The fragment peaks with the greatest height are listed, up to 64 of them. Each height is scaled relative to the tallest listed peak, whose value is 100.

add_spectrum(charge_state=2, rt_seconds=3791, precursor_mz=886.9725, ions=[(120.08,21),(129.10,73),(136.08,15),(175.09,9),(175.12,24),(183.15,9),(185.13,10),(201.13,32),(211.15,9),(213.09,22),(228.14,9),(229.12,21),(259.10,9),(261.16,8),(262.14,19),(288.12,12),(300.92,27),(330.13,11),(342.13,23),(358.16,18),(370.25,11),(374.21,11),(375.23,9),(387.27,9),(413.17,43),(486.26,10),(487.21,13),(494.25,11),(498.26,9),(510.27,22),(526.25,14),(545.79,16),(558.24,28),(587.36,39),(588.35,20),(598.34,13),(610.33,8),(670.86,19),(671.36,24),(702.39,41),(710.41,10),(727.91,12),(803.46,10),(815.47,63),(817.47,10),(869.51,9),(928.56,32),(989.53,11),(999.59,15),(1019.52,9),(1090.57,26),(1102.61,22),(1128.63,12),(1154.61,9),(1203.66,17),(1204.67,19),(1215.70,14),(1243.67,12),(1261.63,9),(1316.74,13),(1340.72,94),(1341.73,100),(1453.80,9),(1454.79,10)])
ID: DIEEAIIEKLDELKD (99%)
Modified residues: none | Elemental formula: C77H129N17O30 | Calculated monoisotopic mass: 1771.9091 Da | Precursor mass error: +12.0 ppm | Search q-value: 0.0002 | Protein match: HAD family hydrolase (RAK27_17000, A0AAW9K0G3) | Location: 237-251 | Protein's organism: Carnobacterium maltaromaticum | Precursor neutral mass: 1771.930 Da
Marked peaks: 201.13 (a2), 229.12 (b2), 262.14 (y2), 358.16 (b3), 375.23 (y3), 486.26 (y4-18), 487.21 (b4), 558.24 (b5), 989.53 (y8), 1102.61 (y9), 1215.70 (y10)

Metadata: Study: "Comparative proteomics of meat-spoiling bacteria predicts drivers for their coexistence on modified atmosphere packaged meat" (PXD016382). Digestion protease: trypsin. Instrument used: Q Exactive HF-X. Fragmentation used: HCD.